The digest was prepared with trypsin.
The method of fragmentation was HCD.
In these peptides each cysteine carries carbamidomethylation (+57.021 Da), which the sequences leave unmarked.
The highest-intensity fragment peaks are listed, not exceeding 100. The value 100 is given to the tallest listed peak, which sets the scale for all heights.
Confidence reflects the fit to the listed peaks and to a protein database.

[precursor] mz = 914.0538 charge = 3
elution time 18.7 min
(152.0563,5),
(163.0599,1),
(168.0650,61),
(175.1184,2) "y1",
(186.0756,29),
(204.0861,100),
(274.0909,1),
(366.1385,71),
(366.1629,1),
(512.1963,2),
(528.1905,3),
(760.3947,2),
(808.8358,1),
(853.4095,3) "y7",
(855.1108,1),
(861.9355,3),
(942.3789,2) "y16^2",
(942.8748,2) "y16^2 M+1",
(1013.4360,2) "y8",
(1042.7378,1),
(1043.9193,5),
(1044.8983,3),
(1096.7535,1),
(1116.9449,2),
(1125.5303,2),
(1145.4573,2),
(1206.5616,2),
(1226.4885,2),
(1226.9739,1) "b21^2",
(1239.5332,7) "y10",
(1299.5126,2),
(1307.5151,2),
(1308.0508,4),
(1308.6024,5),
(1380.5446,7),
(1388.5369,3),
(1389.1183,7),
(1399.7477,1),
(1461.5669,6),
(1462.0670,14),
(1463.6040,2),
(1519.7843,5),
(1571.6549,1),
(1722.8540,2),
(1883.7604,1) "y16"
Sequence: VCEPGWKGPNCSEPECPGNCHLR, probability 0.90
Modifications: only the fixed ones
Chemical formula: C112H170N36O37S4
Calculated mass: 2739.1410 Da
Matched intensity: 6%
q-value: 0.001
Peptide ends: one end was not made by the enzyme
Residues whose order the peaks leave open: V1-K7, G8-E13, P14-E15, P17-H21